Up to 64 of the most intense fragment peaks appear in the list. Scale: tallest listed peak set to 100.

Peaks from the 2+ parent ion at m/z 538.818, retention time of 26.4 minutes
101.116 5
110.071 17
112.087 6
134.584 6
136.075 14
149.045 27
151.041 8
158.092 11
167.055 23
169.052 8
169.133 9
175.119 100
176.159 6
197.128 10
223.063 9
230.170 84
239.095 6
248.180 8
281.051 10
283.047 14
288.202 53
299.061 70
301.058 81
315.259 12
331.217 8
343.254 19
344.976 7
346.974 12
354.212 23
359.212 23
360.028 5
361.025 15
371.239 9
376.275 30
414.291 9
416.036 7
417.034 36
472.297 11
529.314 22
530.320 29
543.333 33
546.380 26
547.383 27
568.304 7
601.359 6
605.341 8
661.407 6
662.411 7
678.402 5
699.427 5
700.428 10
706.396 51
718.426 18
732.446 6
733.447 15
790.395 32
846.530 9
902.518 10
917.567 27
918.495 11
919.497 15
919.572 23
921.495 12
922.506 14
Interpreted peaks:
175.119  y1 +R
371.239  y3 +PV
605.341  y5 +AY
718.426  y6 +L
359.212  b1 +[+229.1629]-E
472.297  b2 +L
543.333  b3 +A
706.396  b4 +Y
902.518  b6 +PV
158.092  y1-NH3
354.212  y3-NH3
331.217  a1
678.402  a4
112.087  Imm-R-NH3
136.075  Imm-Y
230.170  cleaved tag
Ranked matches:
- [+229.1629]-ELAYPVR [98%]
Chemical formula: C47[13C]4H82N11[15N]O13
Bonds covered: 5 of 6
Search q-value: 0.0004
Protein: Small ribosomal subunit protein bS6 (rpsF, A0A6P1ZKC4)
Position in protein: 47-53
Species: Oceanidesulfovibrio marinus
Precursor neutral mass: 1075.621 Da

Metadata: Sample: Oceanidesulfovibrio marinus. Sample conditions: run type: fraction series; strain: CS1; material: cells. The protease here was trypsin. MS instrument: Q Exactive Plus | fragmentation: HCD.